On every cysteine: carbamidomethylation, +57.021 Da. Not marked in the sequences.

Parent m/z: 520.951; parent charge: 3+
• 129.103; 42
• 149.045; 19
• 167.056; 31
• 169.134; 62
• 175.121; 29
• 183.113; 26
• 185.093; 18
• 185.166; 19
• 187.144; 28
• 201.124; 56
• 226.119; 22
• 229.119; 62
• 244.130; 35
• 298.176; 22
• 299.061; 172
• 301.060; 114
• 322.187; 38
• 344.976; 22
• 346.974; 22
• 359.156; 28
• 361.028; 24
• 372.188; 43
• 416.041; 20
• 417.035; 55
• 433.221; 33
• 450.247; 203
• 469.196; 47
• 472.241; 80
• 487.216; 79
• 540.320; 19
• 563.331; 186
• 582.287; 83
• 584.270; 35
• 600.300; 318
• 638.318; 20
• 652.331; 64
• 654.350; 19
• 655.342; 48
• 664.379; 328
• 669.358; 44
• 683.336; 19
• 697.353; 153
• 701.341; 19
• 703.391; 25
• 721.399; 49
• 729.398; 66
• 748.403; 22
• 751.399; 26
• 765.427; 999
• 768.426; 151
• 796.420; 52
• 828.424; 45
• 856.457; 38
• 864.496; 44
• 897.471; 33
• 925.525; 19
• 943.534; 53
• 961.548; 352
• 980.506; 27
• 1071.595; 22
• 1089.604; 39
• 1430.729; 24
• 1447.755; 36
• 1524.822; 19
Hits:
- LDDKQPVTTIQFR: very strong, 99%
PTMs: none
Theoretical neutral mass: 1559.8308 Da
Cleavages seen: 11 of 12
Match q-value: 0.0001
From protein: NSFL1 cofactor p47 (LOC113495987, A0A7E5VRP3)
Position in protein: 307-319
Taxon: Trichoplusia ni
Precursor neutral mass: 1559.831 Da
Residues the ladder does not order: D3-K4
Annotation:
| m/z | ion |
|---|---|
| 175.121 | y1 |
| 322.187 | y2 |
| 450.247 | y3 |
| 563.331 | y4 |
| 664.379 | y5 |
| 765.427 | y6 |
| 864.496 | y7 |
| 961.548 | y8 |
| 1089.604 | y9 |
| 1447.755 | y12 |
| 229.119 | b2 |
| 472.241 | b4 |
| 600.300 | b5 |
| 697.353 | b6 |
| 796.420 | b7 |
| 897.471 | b8 |
| 433.221 | y3-NH3 |
| 748.403 | y6-NH3 |
| 943.534 | y8-H2O |
| 1071.595 | y9-H2O |
| 1430.729 | y12-NH3 |
| 582.287 | b5-H2O |
| 980.506 | b9-H2O |
| 201.124 | a2 |
| 669.358 | a6 |
| 768.426 | a7 |
| 226.119 | QP internal |
| 244.130 | DK internal |
| 298.176 | PVT internal |
| 359.156 | DDK internal |
| 372.188 | DKQ internal |
| 487.216 | DDKQ internal |

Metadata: Species listed for the study: Spodoptera frugiperda and Trichoplusia ni. Recorded for this sample: strain: High Five; material: cells; extract: tryptic peptides, high pH reversed-phase prefractionated; method: MaxQuant Andromeda peak list, HCD FTMS. Enzyme: trypsin. Charge deconvolution was applied to those fragments whose charge was readable.